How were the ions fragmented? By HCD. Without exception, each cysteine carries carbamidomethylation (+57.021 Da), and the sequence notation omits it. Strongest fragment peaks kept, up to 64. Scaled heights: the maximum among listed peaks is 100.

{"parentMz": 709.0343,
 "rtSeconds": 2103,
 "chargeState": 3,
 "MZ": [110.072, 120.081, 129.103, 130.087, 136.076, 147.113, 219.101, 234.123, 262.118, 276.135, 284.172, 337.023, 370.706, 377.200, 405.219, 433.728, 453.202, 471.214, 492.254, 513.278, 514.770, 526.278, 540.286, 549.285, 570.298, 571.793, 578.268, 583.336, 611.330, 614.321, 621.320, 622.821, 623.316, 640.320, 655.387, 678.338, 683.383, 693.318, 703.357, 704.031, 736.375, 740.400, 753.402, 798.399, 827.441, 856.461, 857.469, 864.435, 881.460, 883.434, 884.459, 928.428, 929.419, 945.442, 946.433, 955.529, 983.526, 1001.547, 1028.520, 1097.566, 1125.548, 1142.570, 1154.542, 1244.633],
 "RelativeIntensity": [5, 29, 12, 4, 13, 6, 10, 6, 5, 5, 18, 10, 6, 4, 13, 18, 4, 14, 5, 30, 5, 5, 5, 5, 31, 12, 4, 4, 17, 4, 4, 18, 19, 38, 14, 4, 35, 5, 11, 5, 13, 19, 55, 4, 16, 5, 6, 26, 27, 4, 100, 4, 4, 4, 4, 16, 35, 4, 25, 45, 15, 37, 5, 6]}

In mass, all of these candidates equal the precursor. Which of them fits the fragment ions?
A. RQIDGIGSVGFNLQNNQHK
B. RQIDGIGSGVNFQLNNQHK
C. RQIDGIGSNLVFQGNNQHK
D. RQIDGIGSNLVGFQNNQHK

Candidate B, RQIDGIGSGVNFQLNNQHK.

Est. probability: 99%
Peaks accounted for:
- immonium H, 110.072
- immonium F, 120.081
- y1-H2O, 129.103
- y1-NH3, 130.087
- y1, 147.113
- internal-NF-CO, 234.123
- internal-NF, 262.118
- internal-FQ, 276.135
- y2, 284.172
- b7++, 370.706
- y6++, 377.200
- b8-H2O++, 405.219
- b9-H2O++, 433.728
- b4, 513.278
- y8++, 514.770
- y4, 526.278
- b11-H2O++, 540.286
- b11++, 549.285
- b5, 570.298
- y9++, 571.793
- b12-NH3++, 614.321
- y10++, 621.320
- b12++, 622.821
- y5, 640.320
- a6, 655.387
- b13-NH3++, 678.338
- b6, 683.383
- precursor-NH3+++, 703.357
- y6-NH3, 736.375
- b7, 740.400
- y6, 753.402
- y15-NH3++, 798.399
- b8, 827.441
- a9, 856.461
- y16++, 864.435
- y7, 881.460
- b9, 884.459
- a10, 955.529
- b10, 983.526
- y8, 1028.520
- b11, 1097.566
- y9-NH3, 1125.548
- y9, 1142.570
- b12, 1244.633